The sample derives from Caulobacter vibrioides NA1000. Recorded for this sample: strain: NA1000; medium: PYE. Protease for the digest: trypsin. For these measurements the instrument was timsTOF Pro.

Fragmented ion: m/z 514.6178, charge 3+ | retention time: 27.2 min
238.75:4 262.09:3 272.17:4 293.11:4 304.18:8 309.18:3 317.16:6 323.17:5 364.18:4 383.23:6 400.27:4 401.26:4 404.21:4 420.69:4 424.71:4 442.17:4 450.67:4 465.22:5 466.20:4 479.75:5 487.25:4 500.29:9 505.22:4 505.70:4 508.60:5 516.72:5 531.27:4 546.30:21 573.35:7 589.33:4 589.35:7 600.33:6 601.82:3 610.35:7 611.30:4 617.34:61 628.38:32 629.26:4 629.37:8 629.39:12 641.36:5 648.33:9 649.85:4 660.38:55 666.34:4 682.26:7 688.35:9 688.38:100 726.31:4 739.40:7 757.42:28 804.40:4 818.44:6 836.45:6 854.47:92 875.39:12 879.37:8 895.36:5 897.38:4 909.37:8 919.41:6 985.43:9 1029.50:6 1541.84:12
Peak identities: 304.18: b2 | 309.18: b5(2+) | 400.27: y3 | 546.30: b4 | 589.35: a5 | 617.34: b5 | 628.38: y5 | 649.85: b11(2+) | 660.38: a6 | 688.38: b6 | 739.40: y6-H2O | 757.42: y6 | 836.45: y7-H2O | 854.47: y7 | 1029.50: b9 | 1541.84: precursor
Matches:
* FRIEAAPEDIRPK (0.99)
Modified residues: none; Molecular formula: C69H112N20O20; Calculated mass: 1540.8362 Da; Bonds covered: 9 of 12; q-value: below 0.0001; Protein: histidine kinase (CCNA_01239, A0A0H3C621); Protein positions: 293-305; Species: Caulobacter vibrioides; Observed mass: 1540.832 Da; Residues whose order the peaks leave open: F1-R2, I3-E4, P12-K13